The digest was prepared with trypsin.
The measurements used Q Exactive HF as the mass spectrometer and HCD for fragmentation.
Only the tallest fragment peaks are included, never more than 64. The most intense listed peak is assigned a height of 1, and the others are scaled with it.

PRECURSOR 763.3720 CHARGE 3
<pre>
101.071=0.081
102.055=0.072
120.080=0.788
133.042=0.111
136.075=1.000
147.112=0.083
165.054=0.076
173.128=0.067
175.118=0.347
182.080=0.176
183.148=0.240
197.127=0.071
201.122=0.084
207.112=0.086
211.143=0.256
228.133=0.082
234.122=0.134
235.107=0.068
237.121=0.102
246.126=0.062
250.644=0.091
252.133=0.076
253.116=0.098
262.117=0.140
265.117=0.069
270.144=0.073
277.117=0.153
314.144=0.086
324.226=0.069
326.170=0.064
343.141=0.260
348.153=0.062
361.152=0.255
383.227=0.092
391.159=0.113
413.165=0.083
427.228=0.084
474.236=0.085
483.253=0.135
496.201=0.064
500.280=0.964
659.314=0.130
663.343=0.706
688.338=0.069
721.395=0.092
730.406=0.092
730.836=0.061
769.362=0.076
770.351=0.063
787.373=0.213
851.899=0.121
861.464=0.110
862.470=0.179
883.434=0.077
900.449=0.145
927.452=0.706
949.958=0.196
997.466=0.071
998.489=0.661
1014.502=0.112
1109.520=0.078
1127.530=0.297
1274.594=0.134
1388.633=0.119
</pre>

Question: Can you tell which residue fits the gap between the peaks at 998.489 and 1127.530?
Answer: The interval measures 129.041 and matches glutamate (E), residue mass 129.043.

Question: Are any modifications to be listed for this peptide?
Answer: Yes, this peptide carries carbamidomethylation on C3.

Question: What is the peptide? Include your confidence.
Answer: LSC[Carbamidomethyl]LGQQINFEAYTYPVER
Assignment confidence: 0.99

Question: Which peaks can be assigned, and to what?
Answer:
* 175.118 = y(1)
* 500.280 = y(4)
* 250.644 = y(4)++
* 663.343 = y(5)
* 927.452 = y(7)
* 998.489 = y(8)
* 1127.530 = y(9)
* 1274.594 = y(10)
* 1388.633 = y(11)
* 201.122 = b(2)
* 361.152 = b(3)
* 474.236 = b(4)
* 659.314 = b(6)
* 787.373 = b(7)
* 900.449 = b(8)
* 1014.502 = b(9)
* 483.253 = y(4)-NH3
* 1109.520 = y(9)-H2O
* 343.141 = b(3)-H2O
* 769.362 = b(7)-H2O
* 770.351 = b(7)-NH3
* 883.434 = b(8)-NH3
* 997.466 = b(9)-NH3
* 173.128 = a(2)
* 197.127 = internal PV
* 207.112 = internal AY-CO
* 228.133 = internal IN
* 234.122 = internal NF-CO
* 235.107 = internal AY
* 237.121 = internal YT-CO
* 262.117 = internal NF
* 265.117 = internal YT
* 277.117 = internal FE
* 314.144 = internal GQQ
* 326.170 = internal PVE
* 348.153 = internal FEA
* 391.159 = internal NFE
* 427.228 = internal LGQQ
* 101.071 = immonium Q
* 102.055 = immonium E
* 120.080 = immonium F
* 133.042 = immonium C(cam)
* 136.075 = immonium Y

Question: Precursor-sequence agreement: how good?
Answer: From the calculated m/z, 763.3720, an error of -0.1 ppm follows.

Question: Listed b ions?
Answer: b2, b3, b4, b6, b7, b8 and b9.

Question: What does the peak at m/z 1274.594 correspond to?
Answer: m/z 1274.594 = y(10); the last 10 residues (FEAYTYPVER), charge 1+.